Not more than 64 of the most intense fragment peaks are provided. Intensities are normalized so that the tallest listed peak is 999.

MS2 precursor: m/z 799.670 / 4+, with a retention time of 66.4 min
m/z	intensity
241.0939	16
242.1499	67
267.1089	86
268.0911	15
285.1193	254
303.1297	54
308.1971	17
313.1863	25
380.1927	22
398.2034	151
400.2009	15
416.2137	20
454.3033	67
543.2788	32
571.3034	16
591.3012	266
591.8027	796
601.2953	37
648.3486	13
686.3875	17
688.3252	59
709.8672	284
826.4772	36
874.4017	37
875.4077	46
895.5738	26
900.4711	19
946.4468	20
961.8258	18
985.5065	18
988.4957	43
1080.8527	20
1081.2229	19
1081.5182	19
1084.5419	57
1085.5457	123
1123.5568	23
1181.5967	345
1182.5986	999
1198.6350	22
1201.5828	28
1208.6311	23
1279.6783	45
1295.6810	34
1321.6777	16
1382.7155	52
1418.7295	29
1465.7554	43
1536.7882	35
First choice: AAVAWANQNRAPVLSIDPPVHEVEQGIDAK [tentative]
Ions assigned: 709.8672 [y13^2+]; 242.1499 [b3]; 988.4957 [y9]; 1418.7295 [y13]; 313.1863 [b4]; 985.5065 [y27^3+]; 961.8258 [y26^3+]; 1321.6777 [y12]
Likely co-fragmented peptide: NTSLPPLWSPEAER, charge 2, m/z 798.90; its peaks: 303.1297 [b3]; 416.2137 [b4]; 601.2953 [y5]; 688.3252 [y6]; 874.4017 [y7]; 1084.5419 [y9]; 1181.5967 [y10]

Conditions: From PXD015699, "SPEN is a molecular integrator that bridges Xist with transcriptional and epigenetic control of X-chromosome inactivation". Sampled organism(s): Mus musculus. Recorded for this sample: material: nuclear extract; extract: GFP-trap immunoprecipitate. Digestion of the proteins employed trypsin. The measurements used Q Exactive HF-X as the mass spectrometer and HCD for fragmentation.